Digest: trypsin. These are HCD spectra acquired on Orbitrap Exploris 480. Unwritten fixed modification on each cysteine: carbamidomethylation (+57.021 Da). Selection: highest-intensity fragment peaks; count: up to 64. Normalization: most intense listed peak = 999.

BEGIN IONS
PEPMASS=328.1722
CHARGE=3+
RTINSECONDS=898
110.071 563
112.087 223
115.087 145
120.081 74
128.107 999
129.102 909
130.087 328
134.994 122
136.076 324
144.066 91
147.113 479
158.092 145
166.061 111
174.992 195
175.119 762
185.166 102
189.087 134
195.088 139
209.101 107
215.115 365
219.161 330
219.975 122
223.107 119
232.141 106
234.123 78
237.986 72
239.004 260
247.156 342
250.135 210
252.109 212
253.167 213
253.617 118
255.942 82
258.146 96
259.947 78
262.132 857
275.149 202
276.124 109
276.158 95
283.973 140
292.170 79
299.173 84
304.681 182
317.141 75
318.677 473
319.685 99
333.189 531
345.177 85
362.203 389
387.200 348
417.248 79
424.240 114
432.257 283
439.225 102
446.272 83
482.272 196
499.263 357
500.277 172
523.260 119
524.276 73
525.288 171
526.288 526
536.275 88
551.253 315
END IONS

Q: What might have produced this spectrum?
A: {"CRPHVTGR": "99%"}

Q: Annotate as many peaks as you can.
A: imm(H) 110.071, imm(R-NH3) 112.087, y1-NH3 158.092, y1 175.119, y2-NH3 215.115, y2 232.141, int(VTG) 258.146, y5-H2O^2 276.158, b2 317.141, y3 333.189, y4 432.257, a4 523.260, b4 551.253

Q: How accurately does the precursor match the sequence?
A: The computed m/z is 328.1715; the error is therefore +2.1 ppm.